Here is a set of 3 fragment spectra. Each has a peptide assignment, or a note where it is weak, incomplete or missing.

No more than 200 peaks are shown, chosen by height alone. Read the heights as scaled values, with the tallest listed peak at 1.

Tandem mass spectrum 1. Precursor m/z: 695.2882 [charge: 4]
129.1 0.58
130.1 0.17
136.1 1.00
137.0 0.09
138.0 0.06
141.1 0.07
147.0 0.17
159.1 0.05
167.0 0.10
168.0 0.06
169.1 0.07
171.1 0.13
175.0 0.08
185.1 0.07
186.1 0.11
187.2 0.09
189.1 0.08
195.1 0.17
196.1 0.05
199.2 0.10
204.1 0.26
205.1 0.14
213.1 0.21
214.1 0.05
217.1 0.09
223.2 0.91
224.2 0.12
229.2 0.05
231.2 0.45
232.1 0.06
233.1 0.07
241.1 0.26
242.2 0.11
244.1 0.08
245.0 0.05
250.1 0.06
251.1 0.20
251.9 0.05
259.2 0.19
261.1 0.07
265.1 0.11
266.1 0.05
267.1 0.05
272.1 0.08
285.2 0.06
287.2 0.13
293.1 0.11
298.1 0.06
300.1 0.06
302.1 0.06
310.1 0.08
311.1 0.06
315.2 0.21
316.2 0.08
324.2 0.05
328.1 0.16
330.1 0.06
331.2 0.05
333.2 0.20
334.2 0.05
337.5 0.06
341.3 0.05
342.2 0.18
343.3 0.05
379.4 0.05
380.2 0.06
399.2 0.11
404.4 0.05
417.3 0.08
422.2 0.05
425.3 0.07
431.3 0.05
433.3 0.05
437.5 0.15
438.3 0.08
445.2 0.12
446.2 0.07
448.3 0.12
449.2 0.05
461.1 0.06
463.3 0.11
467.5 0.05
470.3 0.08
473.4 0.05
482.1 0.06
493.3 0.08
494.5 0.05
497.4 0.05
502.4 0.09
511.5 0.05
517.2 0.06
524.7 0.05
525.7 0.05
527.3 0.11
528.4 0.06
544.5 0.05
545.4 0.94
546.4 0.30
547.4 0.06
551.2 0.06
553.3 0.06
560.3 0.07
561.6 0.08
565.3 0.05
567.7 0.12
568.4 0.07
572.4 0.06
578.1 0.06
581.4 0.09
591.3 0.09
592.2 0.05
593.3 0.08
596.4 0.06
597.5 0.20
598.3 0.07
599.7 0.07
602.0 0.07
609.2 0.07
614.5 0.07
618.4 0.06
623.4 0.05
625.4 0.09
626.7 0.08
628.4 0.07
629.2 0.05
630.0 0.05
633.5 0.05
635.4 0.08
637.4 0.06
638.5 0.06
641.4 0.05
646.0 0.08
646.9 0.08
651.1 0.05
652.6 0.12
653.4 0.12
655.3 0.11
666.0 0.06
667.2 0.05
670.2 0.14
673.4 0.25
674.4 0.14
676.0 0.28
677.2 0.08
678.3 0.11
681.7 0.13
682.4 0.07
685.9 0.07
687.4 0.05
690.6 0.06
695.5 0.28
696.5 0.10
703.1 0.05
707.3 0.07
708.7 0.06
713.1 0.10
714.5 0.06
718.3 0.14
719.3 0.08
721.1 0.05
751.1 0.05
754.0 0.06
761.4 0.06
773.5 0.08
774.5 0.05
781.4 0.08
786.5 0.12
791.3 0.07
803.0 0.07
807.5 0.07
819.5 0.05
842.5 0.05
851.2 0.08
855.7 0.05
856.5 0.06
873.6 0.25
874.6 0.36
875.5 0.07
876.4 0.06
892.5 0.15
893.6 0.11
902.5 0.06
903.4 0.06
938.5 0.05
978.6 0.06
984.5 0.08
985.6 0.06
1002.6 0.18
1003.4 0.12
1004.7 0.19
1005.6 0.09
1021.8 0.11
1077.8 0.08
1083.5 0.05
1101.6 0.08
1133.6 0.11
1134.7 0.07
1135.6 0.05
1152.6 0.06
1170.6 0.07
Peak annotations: y1-H2O at 129.1; imm. Y at 136.1; y1 at 147.0; y2 at 204.1; a2 at 231.2; b2-H2O at 241.1; b2 at 259.2; y3-H2O at 315.2; b3-H2O at 328.1; y3 at 333.2; y8++ at 437.5; y4 at 448.3; y4 M+1 at 449.2; y5-H2O at 527.3; y5 at 545.4; y5 M+1 at 546.4; y6-H2O at 655.3; y6 at 673.4; y7 at 786.5; y15++ at 851.2; y8 at 873.6; y9 at 1002.6; y9 M+1 at 1003.4; b18-H3PO4++ at 1004.7; y10 at 1133.6; y10 M+1 at 1134.7
Likeliest peptide: EESYES(+79.97)SGEHESLTMESLKPDEGK [35%] / EESYESSGEHES(+79.97)LTMESLKPDEGK [30%] / EESYESS(+79.97)GEHESLTMESLKPDEGK [25%] / EES(+79.97)YESSGEHESLTMESLKPDEGK [5%]

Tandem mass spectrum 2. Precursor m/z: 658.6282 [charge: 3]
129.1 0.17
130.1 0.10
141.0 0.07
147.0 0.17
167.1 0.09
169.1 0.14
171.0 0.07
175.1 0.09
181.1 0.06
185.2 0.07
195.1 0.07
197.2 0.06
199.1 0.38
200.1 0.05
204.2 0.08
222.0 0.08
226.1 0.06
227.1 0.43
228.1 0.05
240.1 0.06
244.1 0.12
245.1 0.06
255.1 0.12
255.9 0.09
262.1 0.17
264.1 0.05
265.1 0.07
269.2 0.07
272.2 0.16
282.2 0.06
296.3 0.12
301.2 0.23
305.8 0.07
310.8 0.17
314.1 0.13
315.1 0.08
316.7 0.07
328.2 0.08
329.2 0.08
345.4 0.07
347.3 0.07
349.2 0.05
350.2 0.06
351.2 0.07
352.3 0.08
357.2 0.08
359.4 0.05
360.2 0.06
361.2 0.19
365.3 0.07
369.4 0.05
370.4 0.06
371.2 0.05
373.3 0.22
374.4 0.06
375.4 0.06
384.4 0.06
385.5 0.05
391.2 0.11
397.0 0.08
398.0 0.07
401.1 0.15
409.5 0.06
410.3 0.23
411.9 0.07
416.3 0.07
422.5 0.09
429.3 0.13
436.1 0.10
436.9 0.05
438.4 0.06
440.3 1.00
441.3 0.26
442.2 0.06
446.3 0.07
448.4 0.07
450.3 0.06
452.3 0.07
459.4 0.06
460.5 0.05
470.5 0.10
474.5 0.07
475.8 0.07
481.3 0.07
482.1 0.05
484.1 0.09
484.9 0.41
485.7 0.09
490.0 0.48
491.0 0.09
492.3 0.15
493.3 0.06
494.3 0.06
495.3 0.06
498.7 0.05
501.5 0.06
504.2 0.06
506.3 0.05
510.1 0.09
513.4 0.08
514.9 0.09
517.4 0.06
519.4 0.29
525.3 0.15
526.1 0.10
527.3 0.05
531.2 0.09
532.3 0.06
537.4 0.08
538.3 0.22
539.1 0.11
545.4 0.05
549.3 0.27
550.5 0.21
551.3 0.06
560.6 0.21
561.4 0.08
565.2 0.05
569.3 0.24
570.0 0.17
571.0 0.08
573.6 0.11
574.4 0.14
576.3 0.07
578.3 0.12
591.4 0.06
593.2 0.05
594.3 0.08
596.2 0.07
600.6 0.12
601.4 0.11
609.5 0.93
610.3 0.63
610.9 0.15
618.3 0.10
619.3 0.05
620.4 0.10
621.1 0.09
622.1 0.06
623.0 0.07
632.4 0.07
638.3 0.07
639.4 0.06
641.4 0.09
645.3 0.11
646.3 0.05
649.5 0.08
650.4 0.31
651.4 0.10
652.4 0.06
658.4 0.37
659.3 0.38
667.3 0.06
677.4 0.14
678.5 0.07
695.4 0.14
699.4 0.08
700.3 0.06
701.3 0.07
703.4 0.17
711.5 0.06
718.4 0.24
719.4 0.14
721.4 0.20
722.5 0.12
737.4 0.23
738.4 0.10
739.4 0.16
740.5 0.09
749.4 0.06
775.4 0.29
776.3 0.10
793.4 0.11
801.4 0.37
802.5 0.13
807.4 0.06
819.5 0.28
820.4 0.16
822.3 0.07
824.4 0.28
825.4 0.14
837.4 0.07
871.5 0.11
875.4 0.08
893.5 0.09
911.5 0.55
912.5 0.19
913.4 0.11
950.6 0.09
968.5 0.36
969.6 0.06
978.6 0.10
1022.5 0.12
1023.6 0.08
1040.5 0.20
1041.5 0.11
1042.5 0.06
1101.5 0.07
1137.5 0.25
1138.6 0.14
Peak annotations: y1-H2O at 129.1; b2-H2O at 226.1; b2-NH3 at 227.1; b2 at 244.1; y2 at 262.1; b3 at 357.2; y3 at 391.2; b4-H3PO4 at 440.3; b4-H3PO4 M+1 at 441.3; y4 at 492.3; y4 M+1 at 493.3; b4 at 538.3; y5 at 549.3; y11++ at 569.3; b11-H2O++ at 610.3; b5-NH3 at 618.3; y6-H2O at 632.4; y6 at 650.4; y6 M+1 at 651.4; b6-H2O at 718.4; b6-H2O M+1 at 719.4; y7 at 737.4; y7 M+1 at 738.4; b7-H3PO4 at 739.4; b7-H3PO4 M+1 at 740.5; y8 at 824.4; y8 M+1 at 825.4; b7 at 837.4; y9 at 911.5; y9 M+1 at 912.5; y10 at 1040.5; y10 M+1 at 1041.5; y11 at 1137.5; y11 M+1 at 1138.6
Likeliest peptide: SRLT(+79.97)PTTPESSSTGTEDK [75%] / S(+79.97)RLTPTTPESSSTGTEDK [15%] / SRLTPTT(+79.97)PESSSTGTEDK [5%] / SRLTPT(+79.97)TPESSSTGTEDK [5%]

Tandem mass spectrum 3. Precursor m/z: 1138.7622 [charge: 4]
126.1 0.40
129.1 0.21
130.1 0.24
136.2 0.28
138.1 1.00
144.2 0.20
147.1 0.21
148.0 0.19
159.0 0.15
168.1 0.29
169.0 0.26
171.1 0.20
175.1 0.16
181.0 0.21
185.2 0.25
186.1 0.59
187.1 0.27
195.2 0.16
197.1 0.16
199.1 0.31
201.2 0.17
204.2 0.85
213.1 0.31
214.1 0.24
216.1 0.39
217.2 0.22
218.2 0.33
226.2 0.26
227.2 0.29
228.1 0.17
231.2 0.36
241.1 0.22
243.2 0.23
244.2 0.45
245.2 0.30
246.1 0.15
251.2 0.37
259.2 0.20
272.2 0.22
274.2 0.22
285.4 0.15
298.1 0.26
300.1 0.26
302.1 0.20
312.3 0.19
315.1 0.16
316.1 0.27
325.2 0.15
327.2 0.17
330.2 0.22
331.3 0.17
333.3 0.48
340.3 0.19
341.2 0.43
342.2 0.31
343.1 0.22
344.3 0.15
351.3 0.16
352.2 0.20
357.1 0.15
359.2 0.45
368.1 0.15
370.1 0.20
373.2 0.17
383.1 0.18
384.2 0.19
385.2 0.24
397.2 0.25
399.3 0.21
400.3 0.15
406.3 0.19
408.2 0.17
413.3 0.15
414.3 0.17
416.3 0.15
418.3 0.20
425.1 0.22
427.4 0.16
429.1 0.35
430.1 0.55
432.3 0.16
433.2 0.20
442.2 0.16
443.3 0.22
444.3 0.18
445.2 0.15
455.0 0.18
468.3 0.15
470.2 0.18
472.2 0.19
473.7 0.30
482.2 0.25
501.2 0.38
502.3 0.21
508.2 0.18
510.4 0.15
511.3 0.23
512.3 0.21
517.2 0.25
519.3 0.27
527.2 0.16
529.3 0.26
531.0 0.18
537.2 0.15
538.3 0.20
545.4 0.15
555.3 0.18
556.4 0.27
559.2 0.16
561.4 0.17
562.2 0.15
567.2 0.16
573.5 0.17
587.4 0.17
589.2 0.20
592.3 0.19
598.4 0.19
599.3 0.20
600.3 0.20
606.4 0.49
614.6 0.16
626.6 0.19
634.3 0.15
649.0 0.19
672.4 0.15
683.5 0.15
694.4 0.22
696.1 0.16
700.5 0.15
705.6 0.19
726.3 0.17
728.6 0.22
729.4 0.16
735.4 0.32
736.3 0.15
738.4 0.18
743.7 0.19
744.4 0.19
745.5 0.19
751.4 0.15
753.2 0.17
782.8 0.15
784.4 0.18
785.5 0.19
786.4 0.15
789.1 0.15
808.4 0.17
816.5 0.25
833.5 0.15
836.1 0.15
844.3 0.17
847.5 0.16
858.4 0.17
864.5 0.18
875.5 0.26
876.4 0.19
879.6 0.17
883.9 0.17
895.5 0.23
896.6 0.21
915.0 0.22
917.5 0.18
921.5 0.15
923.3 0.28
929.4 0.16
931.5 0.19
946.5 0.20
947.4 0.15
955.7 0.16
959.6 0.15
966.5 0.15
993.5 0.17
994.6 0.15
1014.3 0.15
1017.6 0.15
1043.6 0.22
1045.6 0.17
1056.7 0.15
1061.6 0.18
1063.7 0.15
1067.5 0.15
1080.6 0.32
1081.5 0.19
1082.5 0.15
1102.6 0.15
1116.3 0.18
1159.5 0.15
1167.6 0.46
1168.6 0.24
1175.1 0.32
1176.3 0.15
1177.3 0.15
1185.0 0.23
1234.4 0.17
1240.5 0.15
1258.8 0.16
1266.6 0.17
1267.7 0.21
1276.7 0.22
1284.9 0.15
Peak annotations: none
Likeliest peptide: no peptide assigned

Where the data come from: Species of origin: Mus musculus. Instrument | Orbitrap Fusion Lumos. Fragment m/z values are accurate only to about 0.5.